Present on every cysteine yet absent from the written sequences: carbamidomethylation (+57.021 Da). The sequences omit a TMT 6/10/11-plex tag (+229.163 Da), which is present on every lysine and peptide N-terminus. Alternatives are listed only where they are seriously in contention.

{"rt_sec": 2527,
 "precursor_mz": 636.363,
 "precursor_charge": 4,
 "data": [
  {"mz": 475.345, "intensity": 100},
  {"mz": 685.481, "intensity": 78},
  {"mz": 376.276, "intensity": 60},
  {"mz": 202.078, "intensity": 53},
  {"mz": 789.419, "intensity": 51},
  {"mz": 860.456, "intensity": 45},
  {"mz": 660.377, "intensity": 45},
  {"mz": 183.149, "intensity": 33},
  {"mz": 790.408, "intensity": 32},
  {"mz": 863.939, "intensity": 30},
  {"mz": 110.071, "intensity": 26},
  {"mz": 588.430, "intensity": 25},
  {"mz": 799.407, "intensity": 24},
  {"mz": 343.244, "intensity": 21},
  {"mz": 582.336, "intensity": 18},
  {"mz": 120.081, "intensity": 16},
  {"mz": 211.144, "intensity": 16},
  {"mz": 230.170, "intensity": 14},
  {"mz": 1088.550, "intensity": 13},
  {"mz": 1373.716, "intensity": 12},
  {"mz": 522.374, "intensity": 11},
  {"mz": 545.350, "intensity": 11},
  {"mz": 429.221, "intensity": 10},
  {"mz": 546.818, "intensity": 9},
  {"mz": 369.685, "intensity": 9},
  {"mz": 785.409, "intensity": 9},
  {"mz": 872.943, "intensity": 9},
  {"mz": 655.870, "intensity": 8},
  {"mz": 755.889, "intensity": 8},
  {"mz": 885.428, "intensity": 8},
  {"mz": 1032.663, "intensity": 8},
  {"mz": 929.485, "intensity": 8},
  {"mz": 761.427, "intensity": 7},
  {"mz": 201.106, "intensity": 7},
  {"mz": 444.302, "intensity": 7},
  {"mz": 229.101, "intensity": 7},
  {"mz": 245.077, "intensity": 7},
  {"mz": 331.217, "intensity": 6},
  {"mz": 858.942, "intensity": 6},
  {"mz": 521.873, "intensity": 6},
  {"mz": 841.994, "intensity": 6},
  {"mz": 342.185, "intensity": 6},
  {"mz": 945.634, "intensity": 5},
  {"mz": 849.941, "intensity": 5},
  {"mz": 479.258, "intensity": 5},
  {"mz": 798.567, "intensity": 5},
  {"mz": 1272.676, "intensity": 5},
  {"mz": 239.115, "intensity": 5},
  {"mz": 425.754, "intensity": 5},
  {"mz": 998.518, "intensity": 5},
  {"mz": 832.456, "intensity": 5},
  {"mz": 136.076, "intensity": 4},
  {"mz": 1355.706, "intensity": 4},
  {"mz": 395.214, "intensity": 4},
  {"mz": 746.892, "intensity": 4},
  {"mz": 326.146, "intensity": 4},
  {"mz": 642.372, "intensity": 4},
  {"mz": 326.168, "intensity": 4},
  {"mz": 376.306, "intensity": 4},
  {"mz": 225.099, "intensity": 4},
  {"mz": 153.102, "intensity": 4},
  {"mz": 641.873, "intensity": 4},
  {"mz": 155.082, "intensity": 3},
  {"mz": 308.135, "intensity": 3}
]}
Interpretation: TLTDEAPMLATHSFLPIVK (0.99)
Formula: C111[13C]8H194N24[15N]2O32S | Calculated mass: 2541.4282 Da | Explained intensity: 80% | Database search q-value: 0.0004 | Peptide ends: one end was not made by the enzyme | Stretches of unproven order: P7-M8, L9-A10
Fragment ions: 110.071 imm(H) | 120.081 imm(F) | 183.149 int. LP-CO | 201.106 int. PM-CO | 211.144 int. LP | 225.099 int. HS | 229.101 int. PM | 230.170 whole tag | 239.115 int. TH | 245.077 int. DE | 308.135 int. THS-H2O | 326.146 int. THS | 331.217 b1 | 342.185 int. PML | 343.244 y4²⁺ | 376.276 y1 | 444.302 b2 | 475.345 y2 | 545.350 b3 | 588.430 y3 | 642.372 b4-H2O | 660.377 b4 | 685.481 y4 | 746.892 b12-H2O²⁺ | 755.889 b12²⁺ | 761.427 a5 | 789.419 b5 | 790.408 b13-H2O²⁺ | 798.567 y5 | 799.407 b13²⁺ | 832.456 a6 | 841.994 y13²⁺ | 860.456 b6 | 863.939 b14-H2O²⁺ | 872.943 b14²⁺ | 929.485 b15²⁺ | 945.634 y6 | 1032.663 y7 | 1088.550 b8 | 1272.676 b10 | 1355.706 b11-H2O | 1373.716 b11

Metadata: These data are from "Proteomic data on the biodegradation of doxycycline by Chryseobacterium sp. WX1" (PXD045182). The sample is from Chryseobacterium sp. P567. Experimental condition: strain: WX1; material: cells; time: 24 h; medium: doxycycline degradation medium. The digesting enzyme was trypsin. Peptides were fragmented with HCD and the spectra were recorded on Orbitrap Exploris 480.